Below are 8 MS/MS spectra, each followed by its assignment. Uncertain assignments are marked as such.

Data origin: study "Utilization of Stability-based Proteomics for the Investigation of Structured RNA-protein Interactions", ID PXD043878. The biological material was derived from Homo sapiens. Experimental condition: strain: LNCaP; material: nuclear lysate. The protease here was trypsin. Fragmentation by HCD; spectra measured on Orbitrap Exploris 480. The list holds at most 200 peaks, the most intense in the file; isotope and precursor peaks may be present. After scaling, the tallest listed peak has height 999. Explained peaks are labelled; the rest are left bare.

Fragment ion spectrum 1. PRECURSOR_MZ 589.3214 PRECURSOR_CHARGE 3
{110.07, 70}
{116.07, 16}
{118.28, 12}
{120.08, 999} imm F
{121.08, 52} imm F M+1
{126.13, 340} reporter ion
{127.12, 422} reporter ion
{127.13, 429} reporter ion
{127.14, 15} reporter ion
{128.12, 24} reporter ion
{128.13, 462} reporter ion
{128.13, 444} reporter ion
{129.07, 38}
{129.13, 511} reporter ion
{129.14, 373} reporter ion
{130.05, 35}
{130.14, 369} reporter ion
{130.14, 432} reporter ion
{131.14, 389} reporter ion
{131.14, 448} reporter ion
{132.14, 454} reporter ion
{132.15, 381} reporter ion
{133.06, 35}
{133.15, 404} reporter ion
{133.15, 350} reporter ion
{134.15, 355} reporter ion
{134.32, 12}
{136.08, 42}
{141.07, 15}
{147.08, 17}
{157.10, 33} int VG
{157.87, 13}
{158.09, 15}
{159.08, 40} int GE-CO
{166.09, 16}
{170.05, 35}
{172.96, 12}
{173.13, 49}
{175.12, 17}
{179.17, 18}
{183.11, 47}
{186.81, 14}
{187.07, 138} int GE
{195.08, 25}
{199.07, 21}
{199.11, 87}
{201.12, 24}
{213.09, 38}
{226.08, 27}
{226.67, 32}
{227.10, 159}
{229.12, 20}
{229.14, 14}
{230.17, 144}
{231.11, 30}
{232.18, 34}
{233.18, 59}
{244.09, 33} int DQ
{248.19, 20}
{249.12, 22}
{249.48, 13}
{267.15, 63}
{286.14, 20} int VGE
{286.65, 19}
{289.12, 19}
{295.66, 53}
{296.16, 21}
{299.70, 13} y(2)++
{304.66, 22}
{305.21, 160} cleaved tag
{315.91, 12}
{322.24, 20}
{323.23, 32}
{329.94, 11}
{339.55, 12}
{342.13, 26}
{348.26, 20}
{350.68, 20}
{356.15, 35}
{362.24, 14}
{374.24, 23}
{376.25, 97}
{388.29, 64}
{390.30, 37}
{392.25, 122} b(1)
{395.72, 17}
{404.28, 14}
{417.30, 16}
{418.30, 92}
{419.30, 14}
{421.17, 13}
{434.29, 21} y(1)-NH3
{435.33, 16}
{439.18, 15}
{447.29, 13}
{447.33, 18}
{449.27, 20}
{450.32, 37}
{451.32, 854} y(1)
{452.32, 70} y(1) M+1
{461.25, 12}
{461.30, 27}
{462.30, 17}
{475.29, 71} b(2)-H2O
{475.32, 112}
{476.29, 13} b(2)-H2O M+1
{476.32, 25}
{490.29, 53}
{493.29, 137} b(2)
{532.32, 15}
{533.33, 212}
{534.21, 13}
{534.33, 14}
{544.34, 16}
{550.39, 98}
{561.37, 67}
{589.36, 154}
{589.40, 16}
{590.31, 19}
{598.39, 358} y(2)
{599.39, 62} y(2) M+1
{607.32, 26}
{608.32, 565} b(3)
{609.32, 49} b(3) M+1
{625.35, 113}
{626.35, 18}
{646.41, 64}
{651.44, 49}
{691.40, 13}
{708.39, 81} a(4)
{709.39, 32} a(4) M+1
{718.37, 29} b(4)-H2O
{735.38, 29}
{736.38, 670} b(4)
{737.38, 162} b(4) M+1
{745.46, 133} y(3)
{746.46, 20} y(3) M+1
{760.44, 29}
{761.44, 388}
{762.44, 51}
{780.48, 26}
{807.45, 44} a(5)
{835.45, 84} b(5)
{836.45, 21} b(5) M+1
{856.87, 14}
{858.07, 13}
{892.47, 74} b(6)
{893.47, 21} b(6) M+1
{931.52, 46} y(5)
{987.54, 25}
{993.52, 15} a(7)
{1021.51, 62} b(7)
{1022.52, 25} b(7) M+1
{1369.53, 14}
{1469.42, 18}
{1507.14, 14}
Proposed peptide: [TMTpro]-STDQVGEFFK[TMTpro] (99%)
Explained intensity: 75%
Cleavages seen: 9 of 9
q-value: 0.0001
Termini: one end was not made by the enzyme

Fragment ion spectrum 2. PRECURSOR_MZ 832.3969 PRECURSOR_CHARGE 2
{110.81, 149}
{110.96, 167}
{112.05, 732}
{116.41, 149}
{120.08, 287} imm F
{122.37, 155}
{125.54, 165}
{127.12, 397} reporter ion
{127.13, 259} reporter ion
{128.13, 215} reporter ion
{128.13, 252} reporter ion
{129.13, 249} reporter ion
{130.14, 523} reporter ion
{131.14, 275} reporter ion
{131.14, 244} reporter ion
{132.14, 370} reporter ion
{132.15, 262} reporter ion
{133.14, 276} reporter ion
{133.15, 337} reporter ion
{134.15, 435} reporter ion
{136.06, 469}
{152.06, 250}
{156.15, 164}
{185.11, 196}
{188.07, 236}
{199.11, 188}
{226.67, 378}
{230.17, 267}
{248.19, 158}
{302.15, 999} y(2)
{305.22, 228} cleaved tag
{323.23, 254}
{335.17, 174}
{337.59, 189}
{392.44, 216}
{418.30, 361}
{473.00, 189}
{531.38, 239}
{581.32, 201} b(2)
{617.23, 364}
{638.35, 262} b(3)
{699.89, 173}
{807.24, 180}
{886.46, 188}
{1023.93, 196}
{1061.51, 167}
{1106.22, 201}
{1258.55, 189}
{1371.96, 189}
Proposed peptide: [TMTpro]-FEGPYTDFTPW (50%) or other (50%)

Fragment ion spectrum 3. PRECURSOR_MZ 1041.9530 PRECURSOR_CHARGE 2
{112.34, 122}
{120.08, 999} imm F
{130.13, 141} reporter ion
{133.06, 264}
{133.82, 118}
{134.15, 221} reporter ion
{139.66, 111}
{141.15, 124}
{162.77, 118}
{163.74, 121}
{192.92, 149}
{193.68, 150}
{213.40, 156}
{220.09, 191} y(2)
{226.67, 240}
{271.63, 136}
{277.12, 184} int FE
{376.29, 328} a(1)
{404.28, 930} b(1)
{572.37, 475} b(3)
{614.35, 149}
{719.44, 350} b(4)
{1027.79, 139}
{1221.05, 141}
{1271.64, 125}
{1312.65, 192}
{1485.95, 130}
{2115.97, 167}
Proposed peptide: [TMTpro]-VPAFEGDDGFC[Methylthio]VFESN (85%) or other (15%)
Explained intensity: 57%
Cleavages seen: 4 of 15
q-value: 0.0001
Termini: one end was not made by the enzyme

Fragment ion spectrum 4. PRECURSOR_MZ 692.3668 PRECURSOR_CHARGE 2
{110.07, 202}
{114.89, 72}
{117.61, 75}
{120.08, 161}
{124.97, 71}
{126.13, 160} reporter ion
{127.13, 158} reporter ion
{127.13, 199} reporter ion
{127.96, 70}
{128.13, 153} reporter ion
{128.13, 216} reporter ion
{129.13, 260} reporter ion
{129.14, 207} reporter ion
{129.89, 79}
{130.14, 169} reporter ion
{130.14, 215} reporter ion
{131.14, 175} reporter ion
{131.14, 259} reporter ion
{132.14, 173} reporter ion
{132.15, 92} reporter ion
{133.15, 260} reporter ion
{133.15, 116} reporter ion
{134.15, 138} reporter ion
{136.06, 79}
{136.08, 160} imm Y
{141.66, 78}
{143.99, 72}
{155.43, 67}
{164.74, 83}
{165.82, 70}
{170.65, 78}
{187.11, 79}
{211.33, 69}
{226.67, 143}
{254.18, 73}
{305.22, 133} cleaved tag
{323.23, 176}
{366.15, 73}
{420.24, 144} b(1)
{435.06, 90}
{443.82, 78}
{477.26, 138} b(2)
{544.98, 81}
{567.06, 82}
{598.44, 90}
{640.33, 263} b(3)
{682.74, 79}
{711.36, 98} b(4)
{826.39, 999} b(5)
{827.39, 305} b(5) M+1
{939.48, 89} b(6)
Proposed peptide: [TMTpro]-DGYADIVDVL (99%)
Explained intensity: 69%
Cleavages seen: 6 of 9
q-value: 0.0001
Termini: one end was not made by the enzyme

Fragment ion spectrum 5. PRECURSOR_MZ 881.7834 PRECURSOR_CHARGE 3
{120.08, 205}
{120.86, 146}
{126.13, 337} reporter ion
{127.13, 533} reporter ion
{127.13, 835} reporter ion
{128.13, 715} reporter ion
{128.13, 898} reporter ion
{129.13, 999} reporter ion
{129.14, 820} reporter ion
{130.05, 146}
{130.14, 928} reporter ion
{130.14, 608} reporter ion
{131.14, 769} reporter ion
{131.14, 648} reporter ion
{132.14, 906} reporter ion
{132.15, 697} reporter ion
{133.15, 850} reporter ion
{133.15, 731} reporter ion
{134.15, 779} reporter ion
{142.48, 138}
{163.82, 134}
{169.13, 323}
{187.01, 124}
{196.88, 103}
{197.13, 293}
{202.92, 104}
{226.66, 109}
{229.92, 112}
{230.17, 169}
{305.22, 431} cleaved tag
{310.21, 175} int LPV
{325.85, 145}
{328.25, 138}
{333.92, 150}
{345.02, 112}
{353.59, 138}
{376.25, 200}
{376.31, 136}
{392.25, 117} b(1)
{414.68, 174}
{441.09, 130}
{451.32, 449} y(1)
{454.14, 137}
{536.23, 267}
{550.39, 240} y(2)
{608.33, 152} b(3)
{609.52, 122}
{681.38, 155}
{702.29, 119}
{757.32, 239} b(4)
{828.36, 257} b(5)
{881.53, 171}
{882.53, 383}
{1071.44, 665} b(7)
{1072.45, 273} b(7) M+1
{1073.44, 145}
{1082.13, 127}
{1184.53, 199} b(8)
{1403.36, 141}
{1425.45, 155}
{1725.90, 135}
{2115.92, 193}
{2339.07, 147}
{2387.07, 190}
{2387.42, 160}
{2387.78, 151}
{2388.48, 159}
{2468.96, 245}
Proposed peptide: [TMTpro]-SESC[Methylthio]AQDLPVLVGEEGEVK[TMTpro] (90%)
Explained intensity: 69%
Cleavages seen: 8 of 18
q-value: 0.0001
Termini: one end was not made by the enzyme

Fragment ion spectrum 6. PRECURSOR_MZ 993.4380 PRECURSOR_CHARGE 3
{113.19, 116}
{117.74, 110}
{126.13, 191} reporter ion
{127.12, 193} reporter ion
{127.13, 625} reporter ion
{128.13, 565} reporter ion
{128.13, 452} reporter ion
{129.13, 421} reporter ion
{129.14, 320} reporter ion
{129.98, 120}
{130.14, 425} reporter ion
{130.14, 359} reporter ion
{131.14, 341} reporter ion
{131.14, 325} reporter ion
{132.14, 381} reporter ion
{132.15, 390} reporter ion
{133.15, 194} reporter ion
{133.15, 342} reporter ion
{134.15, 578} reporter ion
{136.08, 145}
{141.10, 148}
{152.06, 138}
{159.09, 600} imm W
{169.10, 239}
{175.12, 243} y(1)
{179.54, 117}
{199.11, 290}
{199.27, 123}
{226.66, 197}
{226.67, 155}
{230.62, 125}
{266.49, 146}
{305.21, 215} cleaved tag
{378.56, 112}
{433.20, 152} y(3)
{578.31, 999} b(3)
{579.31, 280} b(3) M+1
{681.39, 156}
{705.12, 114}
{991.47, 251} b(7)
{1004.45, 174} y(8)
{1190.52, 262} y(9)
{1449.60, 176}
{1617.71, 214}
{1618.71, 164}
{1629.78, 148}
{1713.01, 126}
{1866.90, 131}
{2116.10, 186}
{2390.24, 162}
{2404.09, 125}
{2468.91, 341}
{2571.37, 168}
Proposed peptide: [TMTpro]-SADPNSDWNAPAEEWGNWVDEER (90%)
Explained intensity: 67%
Cleavages seen: 6 of 22
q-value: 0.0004
Termini: one end was not made by the enzyme

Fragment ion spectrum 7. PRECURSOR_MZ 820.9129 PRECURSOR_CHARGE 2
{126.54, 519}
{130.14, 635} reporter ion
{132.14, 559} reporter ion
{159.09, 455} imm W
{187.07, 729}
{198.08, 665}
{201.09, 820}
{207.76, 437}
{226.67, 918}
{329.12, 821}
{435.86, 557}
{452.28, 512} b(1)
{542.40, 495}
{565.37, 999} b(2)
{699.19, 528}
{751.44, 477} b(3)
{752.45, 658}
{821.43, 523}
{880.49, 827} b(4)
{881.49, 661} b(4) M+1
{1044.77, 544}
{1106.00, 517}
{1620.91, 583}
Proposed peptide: [TMTpro]-FLWEVGEAEAW (55%) or other (45%)

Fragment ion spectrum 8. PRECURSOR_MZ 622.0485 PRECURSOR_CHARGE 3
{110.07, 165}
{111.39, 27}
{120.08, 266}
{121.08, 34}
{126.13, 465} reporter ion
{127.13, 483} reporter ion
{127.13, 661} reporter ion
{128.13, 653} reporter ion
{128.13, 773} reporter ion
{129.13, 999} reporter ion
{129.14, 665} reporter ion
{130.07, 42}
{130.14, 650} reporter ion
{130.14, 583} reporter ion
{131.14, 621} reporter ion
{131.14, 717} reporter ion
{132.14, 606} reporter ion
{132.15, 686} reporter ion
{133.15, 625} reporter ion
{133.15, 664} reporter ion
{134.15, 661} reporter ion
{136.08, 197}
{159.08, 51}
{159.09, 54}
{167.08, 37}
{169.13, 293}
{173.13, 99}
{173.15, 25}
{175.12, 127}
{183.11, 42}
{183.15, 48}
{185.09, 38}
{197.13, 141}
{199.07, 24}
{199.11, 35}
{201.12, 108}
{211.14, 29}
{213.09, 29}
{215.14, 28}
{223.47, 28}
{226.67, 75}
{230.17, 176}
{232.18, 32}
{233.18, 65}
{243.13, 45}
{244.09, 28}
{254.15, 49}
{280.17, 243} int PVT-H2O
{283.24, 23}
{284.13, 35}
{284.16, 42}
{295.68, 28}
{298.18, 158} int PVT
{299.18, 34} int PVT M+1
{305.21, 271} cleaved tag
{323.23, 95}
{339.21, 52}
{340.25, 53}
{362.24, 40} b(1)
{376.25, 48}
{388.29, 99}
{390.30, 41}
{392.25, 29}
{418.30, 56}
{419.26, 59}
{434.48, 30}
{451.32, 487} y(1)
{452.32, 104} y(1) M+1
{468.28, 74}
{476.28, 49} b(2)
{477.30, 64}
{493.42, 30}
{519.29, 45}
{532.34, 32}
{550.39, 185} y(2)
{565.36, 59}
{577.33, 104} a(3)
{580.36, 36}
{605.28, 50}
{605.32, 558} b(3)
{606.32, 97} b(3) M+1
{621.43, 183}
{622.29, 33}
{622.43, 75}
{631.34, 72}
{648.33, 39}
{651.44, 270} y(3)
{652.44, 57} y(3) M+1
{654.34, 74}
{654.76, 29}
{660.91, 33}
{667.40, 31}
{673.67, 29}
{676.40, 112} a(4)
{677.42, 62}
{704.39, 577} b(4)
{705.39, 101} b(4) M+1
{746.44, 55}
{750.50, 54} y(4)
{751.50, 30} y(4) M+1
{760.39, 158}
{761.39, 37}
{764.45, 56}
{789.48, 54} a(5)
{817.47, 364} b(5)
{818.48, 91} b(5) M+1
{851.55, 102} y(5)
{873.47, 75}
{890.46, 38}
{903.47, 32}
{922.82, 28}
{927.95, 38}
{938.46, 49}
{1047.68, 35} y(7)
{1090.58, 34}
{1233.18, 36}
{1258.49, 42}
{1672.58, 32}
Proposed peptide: [TMTpro]-GNEVIPVTVTVK[TMTpro] (99%)
Explained intensity: 75%
Cleavages seen: 10 of 11
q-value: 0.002
Termini: one end was not made by the enzyme